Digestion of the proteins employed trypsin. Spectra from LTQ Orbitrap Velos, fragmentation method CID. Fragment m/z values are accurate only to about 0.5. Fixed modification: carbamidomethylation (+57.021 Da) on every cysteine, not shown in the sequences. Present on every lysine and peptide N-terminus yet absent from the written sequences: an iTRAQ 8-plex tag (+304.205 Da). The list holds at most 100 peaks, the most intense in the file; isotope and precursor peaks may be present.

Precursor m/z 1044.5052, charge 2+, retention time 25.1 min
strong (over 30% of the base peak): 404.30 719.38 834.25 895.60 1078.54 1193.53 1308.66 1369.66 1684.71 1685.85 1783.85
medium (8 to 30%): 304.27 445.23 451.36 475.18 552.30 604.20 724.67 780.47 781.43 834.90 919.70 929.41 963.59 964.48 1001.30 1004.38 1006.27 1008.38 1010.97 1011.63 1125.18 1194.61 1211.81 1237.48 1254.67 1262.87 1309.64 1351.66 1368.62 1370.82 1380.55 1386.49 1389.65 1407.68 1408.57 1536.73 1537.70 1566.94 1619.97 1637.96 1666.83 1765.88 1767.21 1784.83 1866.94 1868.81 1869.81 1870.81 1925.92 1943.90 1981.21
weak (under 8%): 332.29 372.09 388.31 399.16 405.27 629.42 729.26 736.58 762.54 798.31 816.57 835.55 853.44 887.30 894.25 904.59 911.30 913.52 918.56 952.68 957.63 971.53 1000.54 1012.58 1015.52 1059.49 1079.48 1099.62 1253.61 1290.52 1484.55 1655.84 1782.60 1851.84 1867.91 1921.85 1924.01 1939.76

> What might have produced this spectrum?
VAEDDEDDDVETK
Assignment confidence: very strong

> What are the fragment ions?
404.30 b1 | 405.27 b1 M+1 | 451.36 y1 | 552.30 y2 | 719.38 b4 | 762.54 y4-H2O | 780.47 y4 | 781.43 y4 M+1 | 816.57 b5-H2O | 895.60 y5 | 963.59 b6 | 964.48 b6 M+1 | 1078.54 b7 | 1079.48 b7 M+1 | 1193.53 b8 | 1194.61 b8 M+1 | 1254.67 y8 | 1290.52 b9-H2O | 1308.66 b9 | 1309.64 b9 M+1 | 1351.66 y9-H2O | 1369.66 y9 | 1370.82 y9 M+1 | 1389.65 b10-H2O | 1407.68 b10 | 1408.57 b10 M+1 | 1484.55 y10 | 1536.73 b11 | 1537.70 b11 M+1 | 1666.83 y12-H2O | 1684.71 y12 | 1685.85 y12 M+1

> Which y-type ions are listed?
y1, y2, y4, y5, y8, y9, y10 and y12.

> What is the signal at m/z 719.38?
m/z 719.38 is identified as b4, representing the first 4 residues (VAED), charge 1+.

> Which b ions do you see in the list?
b1, b4, b6, b7, b8, b9, b10 and b11.